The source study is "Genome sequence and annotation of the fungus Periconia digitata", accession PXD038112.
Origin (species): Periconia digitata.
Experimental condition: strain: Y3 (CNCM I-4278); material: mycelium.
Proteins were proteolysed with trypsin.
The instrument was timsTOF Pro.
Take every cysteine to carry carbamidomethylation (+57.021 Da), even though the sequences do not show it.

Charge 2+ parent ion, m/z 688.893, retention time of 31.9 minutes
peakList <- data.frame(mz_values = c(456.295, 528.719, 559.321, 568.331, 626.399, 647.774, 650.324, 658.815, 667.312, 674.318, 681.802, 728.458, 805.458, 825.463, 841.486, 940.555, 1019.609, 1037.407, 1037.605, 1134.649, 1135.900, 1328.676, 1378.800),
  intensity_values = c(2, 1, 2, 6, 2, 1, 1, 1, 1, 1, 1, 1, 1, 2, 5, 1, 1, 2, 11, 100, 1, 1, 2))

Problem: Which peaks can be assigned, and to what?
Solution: 456.295 [y4+]; 559.321 [y11-NH3++]; 626.399 [y6+]; 841.486 [y8+]; 940.555 [y9+]; 1019.609 [y10-H2O+]; 1037.605 [y10+]; 1134.649 [y11+]

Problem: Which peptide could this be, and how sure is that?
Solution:
1) ELPPVNTGLPALR 0.99

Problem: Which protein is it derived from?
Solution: DAGKc domain-containing protein (PDIGIT_LOCUS930, A0A9W4U354), residues 364 to 376.

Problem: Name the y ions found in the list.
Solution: y4, y6, y8, y9, y10 and y11.